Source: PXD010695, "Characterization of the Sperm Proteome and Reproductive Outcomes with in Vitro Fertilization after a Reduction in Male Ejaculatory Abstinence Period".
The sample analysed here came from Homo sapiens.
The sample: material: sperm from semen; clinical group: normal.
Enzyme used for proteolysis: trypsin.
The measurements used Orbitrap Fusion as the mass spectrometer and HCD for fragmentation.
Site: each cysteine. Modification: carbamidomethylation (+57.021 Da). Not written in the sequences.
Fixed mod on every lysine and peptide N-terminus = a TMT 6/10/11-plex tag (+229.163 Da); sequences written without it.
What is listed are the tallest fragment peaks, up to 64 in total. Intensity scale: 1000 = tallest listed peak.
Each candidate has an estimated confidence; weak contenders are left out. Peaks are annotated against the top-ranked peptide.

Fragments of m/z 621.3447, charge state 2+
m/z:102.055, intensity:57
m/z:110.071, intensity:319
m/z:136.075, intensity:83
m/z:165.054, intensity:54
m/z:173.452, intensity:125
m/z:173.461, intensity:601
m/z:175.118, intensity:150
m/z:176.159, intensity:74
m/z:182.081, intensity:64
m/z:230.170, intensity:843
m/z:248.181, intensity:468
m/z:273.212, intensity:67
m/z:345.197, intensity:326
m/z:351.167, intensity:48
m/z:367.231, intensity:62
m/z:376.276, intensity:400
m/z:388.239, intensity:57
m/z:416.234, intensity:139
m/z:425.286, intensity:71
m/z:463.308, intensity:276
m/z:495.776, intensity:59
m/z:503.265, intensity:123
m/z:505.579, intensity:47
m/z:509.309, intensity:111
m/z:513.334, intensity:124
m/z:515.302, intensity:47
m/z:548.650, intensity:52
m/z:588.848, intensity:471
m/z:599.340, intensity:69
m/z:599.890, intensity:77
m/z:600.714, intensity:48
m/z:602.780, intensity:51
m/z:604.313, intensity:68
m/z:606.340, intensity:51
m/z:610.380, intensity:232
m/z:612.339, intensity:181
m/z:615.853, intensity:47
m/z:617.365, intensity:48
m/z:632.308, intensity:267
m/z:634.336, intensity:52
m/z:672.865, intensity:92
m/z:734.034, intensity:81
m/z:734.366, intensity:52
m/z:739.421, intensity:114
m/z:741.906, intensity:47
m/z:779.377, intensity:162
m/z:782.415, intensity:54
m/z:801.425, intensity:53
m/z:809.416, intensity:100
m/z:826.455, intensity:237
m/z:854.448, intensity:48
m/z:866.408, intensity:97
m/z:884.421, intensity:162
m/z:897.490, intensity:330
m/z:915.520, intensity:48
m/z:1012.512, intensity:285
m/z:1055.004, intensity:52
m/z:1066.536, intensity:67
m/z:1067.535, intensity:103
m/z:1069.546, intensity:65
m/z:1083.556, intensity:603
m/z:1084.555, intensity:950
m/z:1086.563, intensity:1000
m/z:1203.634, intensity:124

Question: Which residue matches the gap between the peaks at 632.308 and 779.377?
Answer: The observed gap, 147.069, agrees with the residue mass of phenylalanine (F), 147.068.

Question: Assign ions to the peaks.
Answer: 376.28 (y1 +K); 463.31 (y2 +S); 610.38 (y3 +F); 739.42 (y4 +E); 826.46 (y5 +S); 897.49 (y6 +A); 345.20 (b1 +D); 416.23 (b2 +A); 503.27 (b3 +S); 632.31 (b4 +E); 779.38 (b5 +F); 866.41 (b6 +S); 809.42 (y5-NH3); 388.24 (a2); 604.31 (a4); 612.34 (p-H2O++); 102.06 (imm. E); 230.17 (cleaved tag)

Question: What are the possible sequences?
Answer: DASEFSK
Confidence: high

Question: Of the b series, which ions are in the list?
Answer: b1, b2, b3, b4, b5 and b6.

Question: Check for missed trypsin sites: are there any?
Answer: There are none.

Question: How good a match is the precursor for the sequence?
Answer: The deviation from the calculated m/z of 621.3425 is +3.5 ppm.